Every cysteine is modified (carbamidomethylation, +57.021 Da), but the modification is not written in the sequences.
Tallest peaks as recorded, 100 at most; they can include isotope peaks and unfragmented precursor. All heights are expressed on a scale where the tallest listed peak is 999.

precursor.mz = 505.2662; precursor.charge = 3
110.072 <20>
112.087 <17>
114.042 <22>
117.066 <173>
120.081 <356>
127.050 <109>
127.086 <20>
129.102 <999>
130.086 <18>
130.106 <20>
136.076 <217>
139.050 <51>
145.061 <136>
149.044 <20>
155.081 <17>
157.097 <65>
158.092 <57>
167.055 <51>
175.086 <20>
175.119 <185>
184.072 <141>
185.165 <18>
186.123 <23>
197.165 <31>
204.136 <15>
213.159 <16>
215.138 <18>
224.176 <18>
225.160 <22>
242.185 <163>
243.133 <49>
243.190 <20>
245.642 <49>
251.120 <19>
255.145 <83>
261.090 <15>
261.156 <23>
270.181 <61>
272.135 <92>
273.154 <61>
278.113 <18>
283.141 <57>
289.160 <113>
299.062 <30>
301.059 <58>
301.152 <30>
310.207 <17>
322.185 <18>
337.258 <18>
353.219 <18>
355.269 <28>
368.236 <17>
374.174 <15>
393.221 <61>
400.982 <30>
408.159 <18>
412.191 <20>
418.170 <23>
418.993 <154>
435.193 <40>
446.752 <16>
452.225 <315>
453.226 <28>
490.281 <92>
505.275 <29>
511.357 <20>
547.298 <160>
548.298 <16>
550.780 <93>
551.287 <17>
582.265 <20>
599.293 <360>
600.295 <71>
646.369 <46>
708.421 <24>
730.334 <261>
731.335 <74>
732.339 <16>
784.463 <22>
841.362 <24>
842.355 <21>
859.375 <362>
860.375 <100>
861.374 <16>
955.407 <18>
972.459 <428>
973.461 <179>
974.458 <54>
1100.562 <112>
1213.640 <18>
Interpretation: GSGVLKIEMFYNR (confidence 99%)
Molecular formula: C68H108N18O19S
Theoretical neutral mass: 1512.7759 Da
Explained intensity: 80%
Backbone bonds with an ion: 10 of 12
Peak identities: 112.087 immonium R-NH3, 117.066 a2, 120.081 immonium F, 127.050 b2-H2O, 129.102 int. GV-CO, 130.106 int. GV-CO isotope, 136.076 immonium Y, 145.061 b2, 157.097 int. GV, 158.092 y1-NH3, 175.119 y1, 184.072 b3-H2O, 185.165 int. VL-CO, 213.159 int. VL, 215.138 int. IE-CO, 242.185 int. LK, 243.133 int. IE, 243.190 int. LK isotope, 261.090 int. EM, 270.181 int. GVL, 272.135 y2-NH3, 273.154 a4, 278.113 int. YN, 283.141 b4-H2O, 289.160 y2, 301.152 b4, 355.269 int. LKI, 374.174 int. IEM, 408.159 int. EMF, 452.225 y3, 453.226 y3 isotope, 550.780 y8++, 551.287 y8++ isotope, 582.265 y4-NH3, 599.293 y4, 600.295 y4 isotope, 730.334 y5, 731.335 y5 isotope, 732.339 y5 2nd isotope, 784.463 b8, 841.362 y6-H2O, 842.355 y6-NH3, 859.375 y6, 860.375 y6 isotope, 861.374 y6 2nd isotope, 972.459 y7, 973.461 y7 isotope, 974.458 y7 2nd isotope, 1100.562 y8, 1213.640 y9

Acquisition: Sample from Dreissena polymorpha. Enzymatic digestion was performed using trypsin. Acquired on Q Exactive HF.